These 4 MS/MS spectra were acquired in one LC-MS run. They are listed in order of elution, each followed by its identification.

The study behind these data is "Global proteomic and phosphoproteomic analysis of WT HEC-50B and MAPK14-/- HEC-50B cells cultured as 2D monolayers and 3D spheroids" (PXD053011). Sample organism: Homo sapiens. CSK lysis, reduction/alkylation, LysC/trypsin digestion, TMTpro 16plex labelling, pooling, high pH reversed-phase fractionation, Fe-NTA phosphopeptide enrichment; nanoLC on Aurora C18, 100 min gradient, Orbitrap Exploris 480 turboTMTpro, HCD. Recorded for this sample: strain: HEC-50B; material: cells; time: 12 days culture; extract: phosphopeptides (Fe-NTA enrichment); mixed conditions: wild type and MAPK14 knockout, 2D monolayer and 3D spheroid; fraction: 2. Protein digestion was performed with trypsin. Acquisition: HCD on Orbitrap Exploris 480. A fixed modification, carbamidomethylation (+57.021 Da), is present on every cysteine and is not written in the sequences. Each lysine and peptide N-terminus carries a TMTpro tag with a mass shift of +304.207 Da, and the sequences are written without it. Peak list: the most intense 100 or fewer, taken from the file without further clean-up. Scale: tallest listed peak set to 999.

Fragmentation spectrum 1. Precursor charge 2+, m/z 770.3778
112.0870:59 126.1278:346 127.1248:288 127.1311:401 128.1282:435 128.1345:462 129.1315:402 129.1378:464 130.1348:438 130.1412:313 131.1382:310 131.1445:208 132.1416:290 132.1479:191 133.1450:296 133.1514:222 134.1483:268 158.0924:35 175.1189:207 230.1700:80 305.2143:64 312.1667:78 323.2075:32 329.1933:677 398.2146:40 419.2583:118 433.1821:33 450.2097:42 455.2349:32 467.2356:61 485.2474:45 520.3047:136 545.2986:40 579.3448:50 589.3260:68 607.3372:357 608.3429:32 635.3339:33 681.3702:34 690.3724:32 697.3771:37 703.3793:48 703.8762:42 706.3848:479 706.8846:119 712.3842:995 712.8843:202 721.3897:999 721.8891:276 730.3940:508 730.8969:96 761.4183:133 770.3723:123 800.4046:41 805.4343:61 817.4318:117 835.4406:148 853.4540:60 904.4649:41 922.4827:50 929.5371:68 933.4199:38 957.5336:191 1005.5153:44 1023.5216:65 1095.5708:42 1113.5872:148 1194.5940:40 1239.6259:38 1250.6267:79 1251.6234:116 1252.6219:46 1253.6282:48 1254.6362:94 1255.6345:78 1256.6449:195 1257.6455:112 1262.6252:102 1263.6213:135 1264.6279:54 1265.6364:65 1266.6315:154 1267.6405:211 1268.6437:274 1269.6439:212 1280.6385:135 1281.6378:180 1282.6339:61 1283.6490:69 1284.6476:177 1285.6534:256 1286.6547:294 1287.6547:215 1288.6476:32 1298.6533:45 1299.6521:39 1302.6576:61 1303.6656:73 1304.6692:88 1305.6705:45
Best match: NTSPGPVSS[+79.9663]PGR
How sure: near certain
PTMs: phosphorylation on S9
Identified fragments:
mz,ion
175.1189,y1
329.1933,y3
933.4199,y9
419.2583,b1
520.3047,b2
607.3372,b3
761.4183,b5
957.5336,b7
158.0924,y1-NH3
312.1667,y3-NH3
398.2146,y4-H3PO4
485.2474,y5-H3PO4
681.3702,y7-H3PO4
835.4406,y9-H3PO4
922.4827,y10-H3PO4
1023.5216,y11-H3PO4
589.3260,b3-H2O
1113.5872,b9-H3PO4
579.3448,a3
929.5371,a7
721.3897,precursor-H3PO4(2+)
112.0870,imm. R-NH3
305.2143,tag ion
126.1278,tag reporter
127.1248,tag reporter
127.1311,tag reporter
128.1282,tag reporter
128.1345,tag reporter
129.1315,tag reporter
129.1378,tag reporter
130.1348,tag reporter
130.1412,tag reporter
131.1382,tag reporter
131.1445,tag reporter
132.1416,tag reporter
132.1479,tag reporter
133.1450,tag reporter
133.1514,tag reporter
134.1483,tag reporter
608.3429,b3 iso1
721.8891,precursor-H3PO4(2+) iso1

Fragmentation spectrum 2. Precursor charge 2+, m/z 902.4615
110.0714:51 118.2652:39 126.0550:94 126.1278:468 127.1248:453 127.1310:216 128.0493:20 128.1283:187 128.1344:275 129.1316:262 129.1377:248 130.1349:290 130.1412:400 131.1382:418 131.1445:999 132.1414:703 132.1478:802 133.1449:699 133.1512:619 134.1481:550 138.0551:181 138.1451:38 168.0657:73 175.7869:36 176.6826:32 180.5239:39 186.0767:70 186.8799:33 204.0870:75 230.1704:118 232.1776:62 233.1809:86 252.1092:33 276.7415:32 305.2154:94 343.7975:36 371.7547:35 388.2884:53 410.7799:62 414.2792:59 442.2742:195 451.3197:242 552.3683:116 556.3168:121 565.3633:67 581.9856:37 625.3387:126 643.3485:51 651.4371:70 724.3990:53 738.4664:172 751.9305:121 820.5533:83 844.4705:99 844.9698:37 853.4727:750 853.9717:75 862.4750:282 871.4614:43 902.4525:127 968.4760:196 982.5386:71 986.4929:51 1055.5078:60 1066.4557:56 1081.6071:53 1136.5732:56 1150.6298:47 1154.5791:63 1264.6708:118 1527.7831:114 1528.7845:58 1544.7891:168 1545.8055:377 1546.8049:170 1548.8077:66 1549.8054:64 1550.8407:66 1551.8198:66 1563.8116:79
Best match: HNS[+79.9663]VEDSVTK
How sure: near certain
PTMs: phosphorylation on S3
Identified fragments:
mz,ion
451.3197,y1
552.3683,y2
651.4371,y3
738.4664,y4
982.5386,y6
1081.6071,y7
442.2742,b1
556.3168,b2
1066.4557,b6
1150.6298,y8-H3PO4
1264.6708,y9-H3PO4
625.3387,b3-H3PO4
968.4760,b6-H3PO4
1055.5078,b7-H3PO4
1154.5791,b8-H3PO4
414.2792,a1
853.4727,precursor-H3PO4(2+)
110.0714,imm. H
305.2154,tag ion
126.1278,tag reporter
127.1248,tag reporter
127.1310,tag reporter
128.1283,tag reporter
128.1344,tag reporter
129.1316,tag reporter
129.1377,tag reporter
130.1349,tag reporter
130.1412,tag reporter
131.1382,tag reporter
131.1445,tag reporter
132.1414,tag reporter
132.1478,tag reporter
133.1449,tag reporter
133.1512,tag reporter
134.1481,tag reporter
853.9717,precursor-H3PO4(2+) iso1

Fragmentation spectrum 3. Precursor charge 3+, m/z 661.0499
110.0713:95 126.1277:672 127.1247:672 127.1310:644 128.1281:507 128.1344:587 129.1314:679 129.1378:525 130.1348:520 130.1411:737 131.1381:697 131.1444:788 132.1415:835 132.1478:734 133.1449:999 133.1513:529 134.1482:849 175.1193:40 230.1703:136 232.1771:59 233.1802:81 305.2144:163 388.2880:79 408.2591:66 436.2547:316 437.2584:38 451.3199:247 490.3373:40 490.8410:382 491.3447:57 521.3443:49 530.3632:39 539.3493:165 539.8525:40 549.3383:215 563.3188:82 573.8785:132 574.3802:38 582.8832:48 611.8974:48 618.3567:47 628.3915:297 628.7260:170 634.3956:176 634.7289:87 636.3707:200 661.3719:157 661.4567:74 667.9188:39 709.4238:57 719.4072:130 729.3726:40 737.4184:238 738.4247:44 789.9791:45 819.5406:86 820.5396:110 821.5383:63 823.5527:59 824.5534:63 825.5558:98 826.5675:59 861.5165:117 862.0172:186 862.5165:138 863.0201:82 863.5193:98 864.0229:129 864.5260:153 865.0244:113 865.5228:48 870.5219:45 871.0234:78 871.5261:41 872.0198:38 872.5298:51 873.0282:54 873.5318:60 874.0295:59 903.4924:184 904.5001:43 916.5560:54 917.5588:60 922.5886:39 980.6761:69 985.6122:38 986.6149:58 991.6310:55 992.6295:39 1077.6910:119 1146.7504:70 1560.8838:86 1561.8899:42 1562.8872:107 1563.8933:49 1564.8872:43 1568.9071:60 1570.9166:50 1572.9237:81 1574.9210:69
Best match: MISTPS[+79.9663]PKK
How sure: near certain
PTMs: phosphorylation on S6
Identified fragments:
mz,ion
451.3199,y1
980.6761,y3
490.8410,y3(2+)
436.2547,b1
549.3383,b2
636.3707,b3
737.4184,b4
1146.7504,y5-H3PO4
573.8785,y5-H3PO4(2+)
667.9188,y7-H3PO4(2+)
618.3567,b3-H2O
719.4072,b4-H2O
903.4924,b6-H3PO4
408.2591,a1
521.3443,a2
709.4238,a4
628.3915,precursor-H3PO4(3+)
305.2144,tag ion
126.1277,tag reporter
127.1247,tag reporter
127.1310,tag reporter
128.1281,tag reporter
128.1344,tag reporter
129.1314,tag reporter
129.1378,tag reporter
130.1348,tag reporter
130.1411,tag reporter
131.1381,tag reporter
131.1444,tag reporter
132.1415,tag reporter
132.1478,tag reporter
133.1449,tag reporter
133.1513,tag reporter
134.1482,tag reporter
437.2584,b1 iso1
491.3447,y3(2+) iso1
574.3802,y5-H3PO4(2+) iso1
628.7260,precursor-H3PO4(3+) iso1
738.4247,b4 iso1
904.5001,b6-H3PO4 iso1

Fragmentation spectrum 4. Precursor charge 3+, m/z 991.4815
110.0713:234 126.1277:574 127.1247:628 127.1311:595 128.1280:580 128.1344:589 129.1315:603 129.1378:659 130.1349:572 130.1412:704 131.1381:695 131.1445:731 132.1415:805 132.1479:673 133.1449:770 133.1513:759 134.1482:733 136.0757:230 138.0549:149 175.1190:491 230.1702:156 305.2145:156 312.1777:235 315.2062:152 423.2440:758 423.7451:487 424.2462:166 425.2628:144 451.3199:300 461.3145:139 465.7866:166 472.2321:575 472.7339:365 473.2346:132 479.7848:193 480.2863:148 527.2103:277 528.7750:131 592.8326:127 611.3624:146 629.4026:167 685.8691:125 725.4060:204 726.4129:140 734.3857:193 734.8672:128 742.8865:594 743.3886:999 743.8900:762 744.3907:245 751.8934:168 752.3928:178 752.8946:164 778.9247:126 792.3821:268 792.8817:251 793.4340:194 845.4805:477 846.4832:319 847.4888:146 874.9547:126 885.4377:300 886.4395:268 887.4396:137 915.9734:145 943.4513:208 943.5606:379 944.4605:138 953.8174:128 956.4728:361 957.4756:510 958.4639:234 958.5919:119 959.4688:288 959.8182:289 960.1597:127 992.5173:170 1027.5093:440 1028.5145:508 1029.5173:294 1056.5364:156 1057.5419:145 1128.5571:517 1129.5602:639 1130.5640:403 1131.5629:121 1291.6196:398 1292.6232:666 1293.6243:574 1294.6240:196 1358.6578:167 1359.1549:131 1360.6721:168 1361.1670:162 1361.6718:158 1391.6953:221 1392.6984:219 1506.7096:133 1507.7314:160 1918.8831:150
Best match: RVS[+79.9663]TDLPEGQDVYTAACNSVIHR
How sure: near certain
PTMs: phosphorylation on S3
Identified fragments:
mz,ion
175.1190,y1
312.1777,y2
425.2628,y3
611.3624,y5
725.4060,y6
885.4377,y7
956.4728,y8
1027.5093,y9
1128.5571,y10
1291.6196,y11
461.3145,b1
943.4513,b5
472.2321,b5(2+)
1056.5364,b6
528.7750,b6(2+)
629.4026,b3-H3PO4
315.2062,b3-H3PO4(2+)
845.4805,b5-H3PO4
423.2440,b5-H3PO4(2+)
479.7848,b6-H3PO4(2+)
592.8326,b8-H3PO4(2+)
742.8865,b11-H3PO4(2+)
527.2103,PEGQD internal
110.0713,imm. H
136.0757,imm. Y
305.2145,tag ion
126.1277,tag reporter
127.1247,tag reporter
127.1311,tag reporter
128.1280,tag reporter
128.1344,tag reporter
129.1315,tag reporter
129.1378,tag reporter
130.1349,tag reporter
130.1412,tag reporter
131.1381,tag reporter
131.1445,tag reporter
132.1415,tag reporter
132.1479,tag reporter
133.1449,tag reporter
133.1513,tag reporter
134.1482,tag reporter
423.7451,b5-H3PO4(2+) iso1
424.2462,b5-H3PO4(2+) iso2
472.7339,b5(2+) iso1
473.2346,b5(2+) iso2
480.2863,b6-H3PO4(2+) iso1
726.4129,y6 iso1
743.3886,b11-H3PO4(2+) iso1
743.8900,b11-H3PO4(2+) iso2
744.3907,b11-H3PO4(2+) iso3
846.4832,b5-H3PO4 iso1
847.4888,b5-H3PO4 iso2
886.4395,y7 iso1
887.4396,y7 iso2
944.4605,b5 iso1
1028.5145,y9 iso1
1029.5173,y9 iso2
1057.5419,b6 iso1
1129.5602,y10 iso1
1130.5640,y10 iso2
1131.5629,y10 iso3